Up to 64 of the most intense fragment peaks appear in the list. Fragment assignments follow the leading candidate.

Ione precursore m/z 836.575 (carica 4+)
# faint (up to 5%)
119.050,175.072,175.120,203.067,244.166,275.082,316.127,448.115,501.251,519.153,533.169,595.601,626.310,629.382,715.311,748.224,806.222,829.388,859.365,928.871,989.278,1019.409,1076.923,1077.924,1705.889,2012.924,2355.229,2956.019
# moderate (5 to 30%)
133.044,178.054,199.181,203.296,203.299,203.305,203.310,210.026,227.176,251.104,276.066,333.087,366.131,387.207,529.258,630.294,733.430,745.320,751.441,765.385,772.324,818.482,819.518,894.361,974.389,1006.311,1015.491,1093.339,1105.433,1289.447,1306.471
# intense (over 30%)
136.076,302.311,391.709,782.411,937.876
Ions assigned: [(175.12, "y1+"), (529.26, "y4+"), (782.41, "y6+"), (391.71, "y6++"), (772.32, "y12++"), (894.36, "y14++"), (937.88, "y15++"), (1019.41, "y16++"), (1076.92, "y17++"), (1105.43, "y18++"), (227.18, "b2+"), (387.21, "b3+"), (501.25, "b4+"), (630.29, "b5+"), (745.32, "b6+"), (859.37, "b7+"), (974.39, "b8+"), (1306.47, "b11+"), (765.39, "y6-NH3+"), (928.87, "y15-H2O++"), (1289.45, "b11-NH3+"), (199.18, "a2+"), (175.07, "internal SD-CO"), (203.07, "internal SD"), (251.10, "internal YS"), (275.08, "internal C[Carbamidomethyl]N"), (276.07, "internal DC[Carbamidomethyl]"), (333.09, "internal DC[Carbamidomethyl]G"), (366.13, "internal DYS"), (448.12, "internal DC[Carbamidomethyl]GD"), (519.15, "internal C[Carbamidomethyl]NED"), (533.17, "internal C[Carbamidomethyl]EQD"), (133.04, "C(cam) immonium"), (136.08, "Y immonium")]
Best match: LLC[Carbamidomethyl]NEDNDC[Carbamidomethyl]GDYSDEDNC[Carbamidomethyl]EQDPRPPC[Carbamidomethyl]R (99%)
Monoisotopic mass: 3342.2554 Da; Cleavages seen: 16 of 26; Protein match: Complement component C9 (C9, Q3MHN2); Observed mass: 3342.271 Da

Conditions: Sample: Bos taurus. The sample: material: in vitro matured oocytes (pool of 200). Digestion was done with trypsin. The mass spectrometer used for acquisition was Q Exactive.